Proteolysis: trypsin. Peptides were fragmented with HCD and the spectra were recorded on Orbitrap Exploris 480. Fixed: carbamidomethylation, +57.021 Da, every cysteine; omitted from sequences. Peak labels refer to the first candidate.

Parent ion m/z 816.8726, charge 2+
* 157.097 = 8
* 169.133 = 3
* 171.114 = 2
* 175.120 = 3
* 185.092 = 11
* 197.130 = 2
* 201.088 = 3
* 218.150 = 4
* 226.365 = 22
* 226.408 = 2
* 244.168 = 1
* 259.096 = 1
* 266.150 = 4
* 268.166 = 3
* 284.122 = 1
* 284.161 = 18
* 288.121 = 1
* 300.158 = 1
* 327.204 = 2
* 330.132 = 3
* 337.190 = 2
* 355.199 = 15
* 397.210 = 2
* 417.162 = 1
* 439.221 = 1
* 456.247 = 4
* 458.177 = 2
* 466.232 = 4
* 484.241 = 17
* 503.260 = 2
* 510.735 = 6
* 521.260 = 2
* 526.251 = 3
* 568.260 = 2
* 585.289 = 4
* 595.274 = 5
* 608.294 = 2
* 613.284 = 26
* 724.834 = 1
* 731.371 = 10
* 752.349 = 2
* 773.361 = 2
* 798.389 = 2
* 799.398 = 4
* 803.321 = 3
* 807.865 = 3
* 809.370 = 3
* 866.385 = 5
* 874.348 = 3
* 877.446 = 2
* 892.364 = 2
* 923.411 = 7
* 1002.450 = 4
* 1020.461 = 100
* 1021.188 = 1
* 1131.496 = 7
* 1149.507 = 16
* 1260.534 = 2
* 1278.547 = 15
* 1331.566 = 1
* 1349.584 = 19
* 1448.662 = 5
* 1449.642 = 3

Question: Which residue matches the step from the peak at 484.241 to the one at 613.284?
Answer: Gap of 129.043 observed, consistent with residue mass 129.043 for glutamate (E).

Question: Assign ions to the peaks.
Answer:
157.10 → a2
169.13 → PV-CO internal
171.11 → VA internal
185.09 → b2
197.13 → PV internal
201.09 → AE internal
218.15 → y2
266.15 → b3-H2O
268.17 → PVA internal
284.16 → b3
288.12 → SEA internal
300.16 → VAE internal
327.20 → a4
330.13 → AEE internal
337.19 → b4-H2O
355.20 → b4
397.21 → PVAE internal
456.25 → a5
466.23 → b5-H2O
484.24 → b5
510.74 → y12^2
521.26 → y5
526.25 → PVAEE internal
585.29 → a6
595.27 → b6-H2O
608.29 → y6
613.28 → b6
724.83 → y16^2
752.35 → y8
773.36 → y17^2
807.87 → p-H2O^2
809.37 → y9
866.39 → y10
923.41 → y11
1002.45 → y12-H2O
1020.46 → y12
1131.50 → y13-H2O
1149.51 → y13
1260.53 → y14-H2O
1278.55 → y14
1331.57 → y15-H2O
1349.58 → y15
1448.66 → y16

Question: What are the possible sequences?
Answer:
* SPVAEEPGGGGSSSSEAK	99%

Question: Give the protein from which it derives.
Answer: SH3 domain-binding protein 5-like (SH3BP5L, Q7L8J4), residues 30 to 47.

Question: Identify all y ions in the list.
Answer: y2, y5, y6, y8, y9, y10, y11, y12, y13, y14, y15, y16 and y17.